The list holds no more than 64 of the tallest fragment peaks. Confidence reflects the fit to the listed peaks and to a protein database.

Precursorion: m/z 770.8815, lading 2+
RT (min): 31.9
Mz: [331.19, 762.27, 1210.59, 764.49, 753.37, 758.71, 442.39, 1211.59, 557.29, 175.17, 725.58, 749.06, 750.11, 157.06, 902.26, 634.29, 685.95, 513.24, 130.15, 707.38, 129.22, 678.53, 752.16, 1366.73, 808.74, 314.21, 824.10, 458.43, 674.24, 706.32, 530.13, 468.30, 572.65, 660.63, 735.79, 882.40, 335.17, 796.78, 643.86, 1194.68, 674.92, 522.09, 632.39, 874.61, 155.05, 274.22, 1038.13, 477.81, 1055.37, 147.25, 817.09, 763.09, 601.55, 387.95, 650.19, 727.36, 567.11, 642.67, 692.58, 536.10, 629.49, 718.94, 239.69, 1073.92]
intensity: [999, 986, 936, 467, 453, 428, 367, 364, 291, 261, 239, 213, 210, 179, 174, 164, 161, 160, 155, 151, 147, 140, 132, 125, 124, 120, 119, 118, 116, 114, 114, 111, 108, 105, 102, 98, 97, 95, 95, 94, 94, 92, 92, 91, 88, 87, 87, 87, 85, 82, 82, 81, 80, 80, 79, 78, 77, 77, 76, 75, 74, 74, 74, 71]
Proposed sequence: RFC[Carbamidomethyl]SALATTSDGVR (confidence 0.90)
Modified residues: carbamidomethylation on C3; Formula: C63H105N21O22S; Precursor error: +1.3 ppm; Backbone bonds with an ion: 4 of 13
Peak annotations: 129.22 -> a1+, 157.06 -> y1-H2O+, 175.17 -> y1+, 274.22 -> y2+, 314.21 -> y3-NH3+, 331.19 -> y3+, 634.29 -> y6+, 707.38 -> a6+, 762.27 -> precursor-H2O++, 1210.59 -> b11+, 1211.59 -> b11+ isotope, 1366.73 -> b13+

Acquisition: The sample was taken from Methylorubrum extorquens PA1. Recorded for this sample: strain: PA1; material: bacterial cells. The proteins were cleaved with trypsin. The mass spectrometer used was Orbitrap Fusion, with HCD as the fragmentation method. Fragment m/z values are accurate only to about 0.5.